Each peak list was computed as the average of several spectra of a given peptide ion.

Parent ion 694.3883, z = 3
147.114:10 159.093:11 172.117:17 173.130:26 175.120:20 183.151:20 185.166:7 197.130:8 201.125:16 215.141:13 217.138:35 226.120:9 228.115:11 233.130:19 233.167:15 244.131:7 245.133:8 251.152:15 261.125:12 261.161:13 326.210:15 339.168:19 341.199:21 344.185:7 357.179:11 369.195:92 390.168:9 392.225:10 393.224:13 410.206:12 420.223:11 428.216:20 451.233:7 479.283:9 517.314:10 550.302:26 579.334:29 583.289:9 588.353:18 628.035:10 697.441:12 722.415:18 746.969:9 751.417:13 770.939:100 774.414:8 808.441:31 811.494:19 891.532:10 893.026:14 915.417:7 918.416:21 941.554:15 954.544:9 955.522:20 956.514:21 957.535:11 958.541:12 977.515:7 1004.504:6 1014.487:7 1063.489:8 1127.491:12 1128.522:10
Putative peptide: ELNAIPPQDLVGHQLALPR
Assignment confidence: 90%
Monoisotopic mass: 2080.1429 Da
Peaks accounted for:
175.120 y1
215.141 a2
339.168 b3-H2O
357.179 b3
410.206 b4-H2O
428.216 b4
697.441 y6
722.415 y13²⁺
770.939 y14²⁺
891.532 y8

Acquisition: Origin (species): Escherichia coli. Frag. method: HCD.